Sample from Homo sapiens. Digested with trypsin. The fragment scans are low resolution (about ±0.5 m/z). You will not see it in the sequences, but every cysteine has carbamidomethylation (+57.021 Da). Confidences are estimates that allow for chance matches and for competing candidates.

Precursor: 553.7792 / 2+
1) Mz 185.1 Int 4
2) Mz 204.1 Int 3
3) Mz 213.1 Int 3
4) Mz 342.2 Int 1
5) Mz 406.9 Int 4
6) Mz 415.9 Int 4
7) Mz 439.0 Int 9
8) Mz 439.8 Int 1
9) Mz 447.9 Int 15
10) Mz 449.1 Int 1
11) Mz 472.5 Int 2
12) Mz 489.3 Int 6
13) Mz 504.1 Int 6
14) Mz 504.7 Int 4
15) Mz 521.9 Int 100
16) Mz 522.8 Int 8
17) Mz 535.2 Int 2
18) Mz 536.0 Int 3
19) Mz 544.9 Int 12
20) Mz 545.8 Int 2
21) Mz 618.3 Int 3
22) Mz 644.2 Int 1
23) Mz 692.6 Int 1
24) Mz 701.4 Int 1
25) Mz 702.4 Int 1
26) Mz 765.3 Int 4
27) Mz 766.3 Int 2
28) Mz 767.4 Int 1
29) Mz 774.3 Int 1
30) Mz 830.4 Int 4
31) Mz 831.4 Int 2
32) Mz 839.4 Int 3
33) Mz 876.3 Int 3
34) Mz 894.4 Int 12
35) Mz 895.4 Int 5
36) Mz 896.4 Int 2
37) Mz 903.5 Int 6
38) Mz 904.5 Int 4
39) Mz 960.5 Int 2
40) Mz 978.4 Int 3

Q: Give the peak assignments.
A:
mz,ion
204.1,y2+
765.3,y6+
894.4,y7+
447.9,y7++
213.1,b2+
342.2,b3+
774.3,b6+
903.5,b7+
960.5,b8+
876.3,y7-H2O+
439.0,y7-H2O++
185.1,a2+
544.9,p-H2O++
766.3,y6+ 13C
895.4,y7+ 13C
904.5,b7+ 13C

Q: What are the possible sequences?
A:
1. VIEM(+15.99)EREGK (confidence 0.99)

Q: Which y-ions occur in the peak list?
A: y2, y6 and y7.

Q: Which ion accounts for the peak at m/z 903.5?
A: m/z 903.5 is assigned as b7+, that is, the first 7 residues (VIEMERE), charge 1+.

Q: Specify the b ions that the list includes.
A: b2, b3, b6, b7 and b8.

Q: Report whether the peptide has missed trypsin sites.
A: 1, namely after R6.